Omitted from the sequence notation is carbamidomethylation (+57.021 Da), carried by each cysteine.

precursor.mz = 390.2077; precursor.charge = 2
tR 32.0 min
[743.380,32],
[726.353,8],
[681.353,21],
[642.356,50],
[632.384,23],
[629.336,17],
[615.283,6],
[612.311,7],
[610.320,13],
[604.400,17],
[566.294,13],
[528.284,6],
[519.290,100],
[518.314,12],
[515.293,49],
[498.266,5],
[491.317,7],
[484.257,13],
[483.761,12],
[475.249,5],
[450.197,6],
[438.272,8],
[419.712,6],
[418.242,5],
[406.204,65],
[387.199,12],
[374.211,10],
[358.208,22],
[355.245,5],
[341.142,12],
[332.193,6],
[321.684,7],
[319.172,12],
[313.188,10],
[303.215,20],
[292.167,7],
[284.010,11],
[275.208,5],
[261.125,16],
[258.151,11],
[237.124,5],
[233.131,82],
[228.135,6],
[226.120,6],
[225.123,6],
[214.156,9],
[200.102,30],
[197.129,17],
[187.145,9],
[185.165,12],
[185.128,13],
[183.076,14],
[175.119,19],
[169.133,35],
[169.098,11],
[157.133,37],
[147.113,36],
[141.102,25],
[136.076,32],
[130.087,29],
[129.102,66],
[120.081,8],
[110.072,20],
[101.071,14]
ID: M[+15.9949]IISGSR [likely, 80%] or M[+15.9949]LISGSR [long shot, 15%]
Identified fragments, assuming the first: 175.119 y1, 197.129 b2-CH4SO, 233.131 a2, 261.125 b2, 319.172 y3, 358.208 precursor-CH4SO^2, 374.211 b3, 406.204 y4, 519.290 y5

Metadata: Protein cleavage by trypsin. Dissociation method: HCD.